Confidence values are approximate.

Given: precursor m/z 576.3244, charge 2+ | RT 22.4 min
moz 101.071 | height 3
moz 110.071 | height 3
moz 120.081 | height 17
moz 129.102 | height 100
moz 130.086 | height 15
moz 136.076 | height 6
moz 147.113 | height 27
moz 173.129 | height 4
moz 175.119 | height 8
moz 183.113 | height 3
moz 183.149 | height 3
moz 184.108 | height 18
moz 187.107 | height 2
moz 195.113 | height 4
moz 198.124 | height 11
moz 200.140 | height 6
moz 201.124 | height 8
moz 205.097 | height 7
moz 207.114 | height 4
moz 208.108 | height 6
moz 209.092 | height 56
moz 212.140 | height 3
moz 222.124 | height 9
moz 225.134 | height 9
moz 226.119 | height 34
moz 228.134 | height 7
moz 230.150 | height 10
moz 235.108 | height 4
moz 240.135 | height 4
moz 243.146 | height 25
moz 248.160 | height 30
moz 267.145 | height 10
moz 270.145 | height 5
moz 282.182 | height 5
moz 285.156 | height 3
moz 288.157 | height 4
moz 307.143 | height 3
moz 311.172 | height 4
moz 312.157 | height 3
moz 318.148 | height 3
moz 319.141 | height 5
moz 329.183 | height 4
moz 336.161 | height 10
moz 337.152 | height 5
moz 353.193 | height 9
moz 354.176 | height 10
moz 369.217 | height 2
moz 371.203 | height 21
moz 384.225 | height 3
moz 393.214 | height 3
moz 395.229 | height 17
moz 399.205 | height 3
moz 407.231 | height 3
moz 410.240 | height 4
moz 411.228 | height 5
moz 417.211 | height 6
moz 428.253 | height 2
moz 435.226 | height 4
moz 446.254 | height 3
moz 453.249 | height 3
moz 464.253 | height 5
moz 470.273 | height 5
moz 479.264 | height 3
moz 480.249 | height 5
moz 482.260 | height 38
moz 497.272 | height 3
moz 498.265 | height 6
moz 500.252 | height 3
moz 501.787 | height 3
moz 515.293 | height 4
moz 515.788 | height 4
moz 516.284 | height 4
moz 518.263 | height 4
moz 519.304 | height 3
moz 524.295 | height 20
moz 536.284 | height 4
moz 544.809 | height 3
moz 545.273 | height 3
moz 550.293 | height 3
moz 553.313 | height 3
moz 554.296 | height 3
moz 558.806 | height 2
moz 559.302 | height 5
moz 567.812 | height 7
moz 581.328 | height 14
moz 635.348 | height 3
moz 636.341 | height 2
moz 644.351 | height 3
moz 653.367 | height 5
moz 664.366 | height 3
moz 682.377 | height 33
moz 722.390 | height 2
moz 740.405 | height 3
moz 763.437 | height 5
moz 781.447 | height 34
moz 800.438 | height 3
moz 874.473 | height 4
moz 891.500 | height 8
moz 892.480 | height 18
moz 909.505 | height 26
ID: NKQVTVSFTK (prob. 99%)
Modifications: none
Theoretical neutral mass: 1150.6346 Da
Explained intensity: 66%
Cleavages seen: 9 of 9
Measured neutral mass: 1150.634 Da
Interpreted peaks:
Q immonium: 101.071
F immonium: 120.081
y1-H2O: 129.102
y1-NH3: 130.086
y1: 147.113
internal VT-CO: 173.129
internal VT-H2O: 183.113
internal VS: 187.107
internal QV-CO: 200.140
internal VT: 201.124
internal SF-CO: 207.114
b2-H2O: 225.134
b2-NH3: 226.119
internal QV: 228.134
y2-H2O: 230.150
internal SF: 235.108
b2: 243.146
y2: 248.160
internal TVS-H2O: 270.145
internal TVS: 288.157
internal QVT-H2O: 311.172
internal QVT: 329.183
b3-H2O: 353.193
b3-NH3: 354.176
b3: 371.203
y3: 395.229
internal QVTV: 428.253
internal TVSF: 435.226
y8-H2O++: 446.254
b4-NH3: 453.249
y4-H2O: 464.253
b4: 470.273
y4: 482.260
y9++: 519.304
b5-H2O: 553.313
b5-NH3: 554.296
parent-NH3++: 567.812
y5: 581.328
b6-NH3: 653.367
y6-H2O: 664.366
y6: 682.377
y7-H2O: 763.437
y7: 781.447
y8-H2O: 891.500
y8-NH3: 892.480
y8: 909.505

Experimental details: Sample conditions: run type: standard. Fragmentation mode: HCD. These are synthetic peptides, not a digest.